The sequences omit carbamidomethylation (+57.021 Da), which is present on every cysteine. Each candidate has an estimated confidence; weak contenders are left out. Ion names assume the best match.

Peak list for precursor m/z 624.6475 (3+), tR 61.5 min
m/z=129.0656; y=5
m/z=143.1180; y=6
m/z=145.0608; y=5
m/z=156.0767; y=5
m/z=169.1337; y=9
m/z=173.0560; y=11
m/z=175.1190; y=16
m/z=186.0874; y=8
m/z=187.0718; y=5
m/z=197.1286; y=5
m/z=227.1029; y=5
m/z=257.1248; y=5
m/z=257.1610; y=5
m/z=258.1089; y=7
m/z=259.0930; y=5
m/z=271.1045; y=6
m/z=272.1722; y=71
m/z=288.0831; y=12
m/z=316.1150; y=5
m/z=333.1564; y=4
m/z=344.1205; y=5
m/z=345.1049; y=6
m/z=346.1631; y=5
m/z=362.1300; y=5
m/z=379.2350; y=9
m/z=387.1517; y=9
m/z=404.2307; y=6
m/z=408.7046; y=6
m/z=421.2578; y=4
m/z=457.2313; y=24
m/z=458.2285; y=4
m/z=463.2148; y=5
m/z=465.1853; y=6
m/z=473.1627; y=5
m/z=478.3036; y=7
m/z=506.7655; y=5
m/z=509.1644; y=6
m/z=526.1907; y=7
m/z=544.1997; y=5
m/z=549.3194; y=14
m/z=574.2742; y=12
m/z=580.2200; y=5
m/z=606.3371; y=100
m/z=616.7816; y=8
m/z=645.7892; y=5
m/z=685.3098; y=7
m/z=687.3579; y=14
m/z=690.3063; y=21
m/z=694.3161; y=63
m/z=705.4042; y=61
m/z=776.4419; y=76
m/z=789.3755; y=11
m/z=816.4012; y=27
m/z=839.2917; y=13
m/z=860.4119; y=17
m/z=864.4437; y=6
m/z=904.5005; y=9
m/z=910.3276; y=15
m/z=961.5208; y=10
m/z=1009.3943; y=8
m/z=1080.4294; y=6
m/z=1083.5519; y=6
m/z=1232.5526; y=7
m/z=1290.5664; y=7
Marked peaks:
175.1190,y1+
272.1722,y2+
690.3063,y6+
789.3755,y7+
860.4119,y8+
346.1631,b3+
574.2742,b5+
687.3579,b6+
816.4012,b7+
408.7046,b7++
457.2313,b8++
506.7655,b9++
1083.5519,b10+
Candidate sequences: {"AHHLDIEPVAVSDTDPR": "99%"}
Modified residues: none
Monoisotopic mass: 1870.9173 Da
Explained intensity: 27%
Cleavages seen: 10 of 16
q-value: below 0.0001
Protein match: Chromosome partition protein Smc (smc, P9WGF3)
Position in protein: 311-327
Order taken from the database: A1-H3, L4-D5, S12-D15
Further peaks fit a co-eluting peptide: AGEEVPPLAVAGSDDGHDH/3 at m/z 624.95, with b2+ 129.0656, y1+ 156.0767, b3+ 258.1089, y2+ 271.1045, b4+ 387.1517, y4+ 465.1853, y8+ 839.2917, b9+ 864.4437, y9+ 910.3276, y10+ 1009.3943, y11+ 1080.4294, y13+ 1290.5664

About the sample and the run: Organism(s): Mycobacterium tuberculosis H37Rv. Digestion of the proteins employed trypsin. MS/MS acquired on Orbitrap Eclipse.